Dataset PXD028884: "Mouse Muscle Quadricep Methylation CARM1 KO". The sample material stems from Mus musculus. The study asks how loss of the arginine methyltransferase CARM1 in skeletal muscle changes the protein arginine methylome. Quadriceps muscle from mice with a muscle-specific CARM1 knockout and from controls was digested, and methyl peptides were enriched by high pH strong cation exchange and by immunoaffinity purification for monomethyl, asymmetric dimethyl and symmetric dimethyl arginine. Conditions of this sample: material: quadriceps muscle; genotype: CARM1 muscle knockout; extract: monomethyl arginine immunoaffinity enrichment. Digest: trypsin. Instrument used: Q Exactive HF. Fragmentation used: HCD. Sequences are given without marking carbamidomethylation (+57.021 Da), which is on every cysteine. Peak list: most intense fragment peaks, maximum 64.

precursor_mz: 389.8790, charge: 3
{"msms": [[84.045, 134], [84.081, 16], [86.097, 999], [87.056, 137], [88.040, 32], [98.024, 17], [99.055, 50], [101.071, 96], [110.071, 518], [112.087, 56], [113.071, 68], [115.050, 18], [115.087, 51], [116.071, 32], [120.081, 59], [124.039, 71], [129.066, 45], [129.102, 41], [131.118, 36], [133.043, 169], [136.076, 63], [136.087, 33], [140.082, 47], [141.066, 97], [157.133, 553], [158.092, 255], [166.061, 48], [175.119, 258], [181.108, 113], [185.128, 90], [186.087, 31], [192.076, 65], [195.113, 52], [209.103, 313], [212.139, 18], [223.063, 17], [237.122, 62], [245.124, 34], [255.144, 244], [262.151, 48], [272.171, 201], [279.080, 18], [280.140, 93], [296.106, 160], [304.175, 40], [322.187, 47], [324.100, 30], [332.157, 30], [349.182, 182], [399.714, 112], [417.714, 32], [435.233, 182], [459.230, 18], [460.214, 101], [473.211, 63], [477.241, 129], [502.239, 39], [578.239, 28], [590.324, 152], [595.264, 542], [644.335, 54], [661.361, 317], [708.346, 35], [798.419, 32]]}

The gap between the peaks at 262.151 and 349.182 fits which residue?
Subtraction gives 87.031, which matches the residue mass of serine (S) (87.032).

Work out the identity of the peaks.
175.119 y1
262.151 y2
349.182 y3
477.241 y4
590.324 y5
661.361 y6
798.419 y7
399.714 y7(2+)
435.233 y8(2+)
186.087 b2
245.124 y2-NH3
332.157 y3-NH3
459.230 y4-H2O
460.214 y4-NH3
644.335 y6-NH3
87.056 a1
158.092 a2
157.133 AL-CO internal
181.108 AH-CO internal
185.128 AL internal
209.103 AH internal
280.140 AHA internal
322.187 LAH internal
84.045 Imm-Q-NH3
86.097 Imm-L/I
101.071 Imm-Q
110.071 Imm-H
112.087 Imm-R-NH3

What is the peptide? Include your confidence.
NALAHALQSSR
Reliability: 99%

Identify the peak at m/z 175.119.
mz=175.119; ion=y1; description=the last residue (R), charge 1+